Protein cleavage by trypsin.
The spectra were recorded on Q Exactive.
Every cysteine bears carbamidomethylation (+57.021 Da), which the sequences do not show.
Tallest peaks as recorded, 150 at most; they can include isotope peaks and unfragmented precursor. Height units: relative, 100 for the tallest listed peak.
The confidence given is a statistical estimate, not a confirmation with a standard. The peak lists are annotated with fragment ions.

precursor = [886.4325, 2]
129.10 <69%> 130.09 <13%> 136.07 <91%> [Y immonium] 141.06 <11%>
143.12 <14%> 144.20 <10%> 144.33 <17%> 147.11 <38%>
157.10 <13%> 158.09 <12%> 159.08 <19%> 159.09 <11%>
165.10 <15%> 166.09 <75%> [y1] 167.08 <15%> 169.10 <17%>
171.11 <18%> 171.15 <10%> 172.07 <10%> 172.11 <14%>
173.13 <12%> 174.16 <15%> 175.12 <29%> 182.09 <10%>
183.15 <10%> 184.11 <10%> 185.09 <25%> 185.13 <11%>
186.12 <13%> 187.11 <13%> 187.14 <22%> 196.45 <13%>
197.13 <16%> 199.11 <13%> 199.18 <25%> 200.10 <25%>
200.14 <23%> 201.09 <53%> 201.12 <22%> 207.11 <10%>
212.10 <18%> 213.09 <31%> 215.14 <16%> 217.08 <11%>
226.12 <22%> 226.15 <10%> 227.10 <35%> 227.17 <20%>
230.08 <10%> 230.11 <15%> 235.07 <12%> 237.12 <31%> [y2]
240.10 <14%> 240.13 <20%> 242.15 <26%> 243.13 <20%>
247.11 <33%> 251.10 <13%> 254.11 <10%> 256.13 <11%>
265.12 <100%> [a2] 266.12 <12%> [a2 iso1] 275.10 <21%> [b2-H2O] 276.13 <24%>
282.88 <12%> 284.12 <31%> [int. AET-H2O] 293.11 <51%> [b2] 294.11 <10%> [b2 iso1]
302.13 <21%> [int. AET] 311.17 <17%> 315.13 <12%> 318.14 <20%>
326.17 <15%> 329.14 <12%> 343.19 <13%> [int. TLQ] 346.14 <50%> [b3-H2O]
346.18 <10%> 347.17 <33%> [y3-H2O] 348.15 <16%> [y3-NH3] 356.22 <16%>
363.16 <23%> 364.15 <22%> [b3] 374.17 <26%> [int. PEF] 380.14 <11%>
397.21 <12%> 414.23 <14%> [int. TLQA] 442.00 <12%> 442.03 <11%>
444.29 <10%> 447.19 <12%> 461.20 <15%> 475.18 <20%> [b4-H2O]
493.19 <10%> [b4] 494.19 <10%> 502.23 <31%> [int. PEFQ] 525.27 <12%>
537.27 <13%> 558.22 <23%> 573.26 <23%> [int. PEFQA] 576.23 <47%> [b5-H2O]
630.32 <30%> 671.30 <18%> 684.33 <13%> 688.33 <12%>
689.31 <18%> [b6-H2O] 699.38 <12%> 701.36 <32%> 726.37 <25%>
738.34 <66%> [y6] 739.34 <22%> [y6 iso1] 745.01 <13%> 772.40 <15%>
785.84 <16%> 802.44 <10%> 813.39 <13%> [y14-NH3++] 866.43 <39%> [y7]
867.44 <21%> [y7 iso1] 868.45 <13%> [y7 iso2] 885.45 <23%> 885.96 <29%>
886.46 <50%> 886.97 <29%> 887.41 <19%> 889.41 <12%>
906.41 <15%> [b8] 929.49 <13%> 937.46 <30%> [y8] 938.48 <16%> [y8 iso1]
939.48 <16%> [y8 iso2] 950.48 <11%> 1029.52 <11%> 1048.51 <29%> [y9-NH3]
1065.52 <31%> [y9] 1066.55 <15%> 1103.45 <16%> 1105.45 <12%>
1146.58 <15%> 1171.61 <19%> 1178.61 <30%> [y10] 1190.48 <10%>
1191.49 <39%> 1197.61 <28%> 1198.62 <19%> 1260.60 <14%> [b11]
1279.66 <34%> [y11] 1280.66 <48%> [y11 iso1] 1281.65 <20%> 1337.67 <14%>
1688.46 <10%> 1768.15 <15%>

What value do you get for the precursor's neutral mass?
A neutral mass of 1770.850 Da follows from (m/z − 1.00728) × 2.

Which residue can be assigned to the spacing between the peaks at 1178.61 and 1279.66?
It works out to 101.05, which fits threonine (T) (residue mass 101.05).

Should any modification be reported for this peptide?
No modification to report.

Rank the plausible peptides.
EYAETLQAKPEFQAF
Match confidence: 99%
Other contenders: none